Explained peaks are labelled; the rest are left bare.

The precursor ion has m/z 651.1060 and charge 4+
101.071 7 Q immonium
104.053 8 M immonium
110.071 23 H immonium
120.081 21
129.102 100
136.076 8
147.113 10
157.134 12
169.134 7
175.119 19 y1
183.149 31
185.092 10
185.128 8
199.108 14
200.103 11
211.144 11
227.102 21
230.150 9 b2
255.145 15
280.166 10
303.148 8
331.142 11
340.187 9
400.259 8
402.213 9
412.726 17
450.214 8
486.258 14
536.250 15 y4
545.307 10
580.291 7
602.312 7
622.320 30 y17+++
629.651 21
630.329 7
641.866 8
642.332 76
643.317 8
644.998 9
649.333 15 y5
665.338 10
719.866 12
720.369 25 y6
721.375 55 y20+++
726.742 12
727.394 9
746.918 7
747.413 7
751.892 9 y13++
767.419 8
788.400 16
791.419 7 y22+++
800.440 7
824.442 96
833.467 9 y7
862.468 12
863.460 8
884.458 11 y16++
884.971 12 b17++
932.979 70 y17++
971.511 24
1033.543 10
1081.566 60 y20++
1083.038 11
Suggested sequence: KTPIPSLPGAHQRENAALALETMR (90%)
Mods: none
Theoretical neutral mass: 2600.3857 Da
Explained intensity: 33%
Bond coverage: 10 of 23
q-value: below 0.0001
Protein match: Dihydrofolate synthase/folylpolyglutamate synthase (Amuc_0918, B2UQL5)
Location: 222-245
Species: Akkermansia muciniphila
Order not fixed by the main ion series: K1-T2, P3-I4, P5-L7, G9-H11, Q12-A17, E21-M23

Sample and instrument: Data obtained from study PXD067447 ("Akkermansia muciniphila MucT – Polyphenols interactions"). Origin (species): Akkermansia muciniphila ATCC BAA-835. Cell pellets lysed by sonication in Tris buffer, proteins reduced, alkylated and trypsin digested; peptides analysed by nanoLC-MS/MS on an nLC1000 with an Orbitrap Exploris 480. Sample details: strain: MucT (ATCC BAA-835); material: cells; medium: basal medium; treatment: vehicle control; time: 21 h. enzyme=trypsin. Which instrument and fragmentation? Orbitrap Exploris 480 and HCD.